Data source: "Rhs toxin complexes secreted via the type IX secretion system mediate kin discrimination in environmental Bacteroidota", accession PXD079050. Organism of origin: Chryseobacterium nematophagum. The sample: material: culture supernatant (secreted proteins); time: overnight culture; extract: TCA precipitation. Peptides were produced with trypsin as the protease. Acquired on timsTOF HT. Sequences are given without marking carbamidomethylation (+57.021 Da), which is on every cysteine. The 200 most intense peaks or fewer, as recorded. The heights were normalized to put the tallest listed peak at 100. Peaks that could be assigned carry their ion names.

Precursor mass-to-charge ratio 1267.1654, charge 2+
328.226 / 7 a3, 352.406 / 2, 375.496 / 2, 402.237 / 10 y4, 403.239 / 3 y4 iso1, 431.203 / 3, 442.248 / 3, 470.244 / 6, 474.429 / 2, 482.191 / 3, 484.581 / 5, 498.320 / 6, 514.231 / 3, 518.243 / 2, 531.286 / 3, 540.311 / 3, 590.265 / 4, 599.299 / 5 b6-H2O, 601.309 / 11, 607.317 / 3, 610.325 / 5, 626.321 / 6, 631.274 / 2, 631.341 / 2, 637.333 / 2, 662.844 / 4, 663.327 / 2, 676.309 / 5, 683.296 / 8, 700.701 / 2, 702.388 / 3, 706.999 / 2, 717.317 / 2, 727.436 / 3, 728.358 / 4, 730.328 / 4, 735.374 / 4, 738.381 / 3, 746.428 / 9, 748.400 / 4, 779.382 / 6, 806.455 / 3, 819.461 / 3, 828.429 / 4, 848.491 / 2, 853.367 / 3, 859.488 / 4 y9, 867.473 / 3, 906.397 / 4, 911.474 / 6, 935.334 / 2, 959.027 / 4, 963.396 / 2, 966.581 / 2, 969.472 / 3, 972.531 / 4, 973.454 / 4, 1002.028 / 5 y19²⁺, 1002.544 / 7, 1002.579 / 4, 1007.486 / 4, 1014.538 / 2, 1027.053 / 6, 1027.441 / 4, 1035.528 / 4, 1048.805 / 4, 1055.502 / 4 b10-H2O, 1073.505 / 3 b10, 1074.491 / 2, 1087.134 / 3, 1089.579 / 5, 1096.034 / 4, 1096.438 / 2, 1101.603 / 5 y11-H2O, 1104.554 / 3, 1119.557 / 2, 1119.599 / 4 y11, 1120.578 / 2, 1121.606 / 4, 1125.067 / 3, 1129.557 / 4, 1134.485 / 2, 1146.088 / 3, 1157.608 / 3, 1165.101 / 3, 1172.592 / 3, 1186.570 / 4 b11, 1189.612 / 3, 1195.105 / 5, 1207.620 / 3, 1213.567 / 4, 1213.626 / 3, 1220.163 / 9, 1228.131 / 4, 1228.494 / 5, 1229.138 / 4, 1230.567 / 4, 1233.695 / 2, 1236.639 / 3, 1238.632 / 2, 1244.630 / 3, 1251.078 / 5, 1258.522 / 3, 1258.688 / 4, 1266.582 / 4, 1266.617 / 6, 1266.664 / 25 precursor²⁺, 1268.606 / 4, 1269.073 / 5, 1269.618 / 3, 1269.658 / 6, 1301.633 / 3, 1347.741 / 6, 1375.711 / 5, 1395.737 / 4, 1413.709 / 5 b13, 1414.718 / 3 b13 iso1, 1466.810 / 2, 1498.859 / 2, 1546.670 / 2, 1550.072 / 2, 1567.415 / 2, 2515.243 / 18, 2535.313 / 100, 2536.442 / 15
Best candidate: IELSSSPQ(deam)TEINLPYITATATGPK via the M+1 peak (confidence 0.30); alternatively IELSSSPQTEIN(deam)LPYITATATGPK via the M+1 peak (confidence 0.05)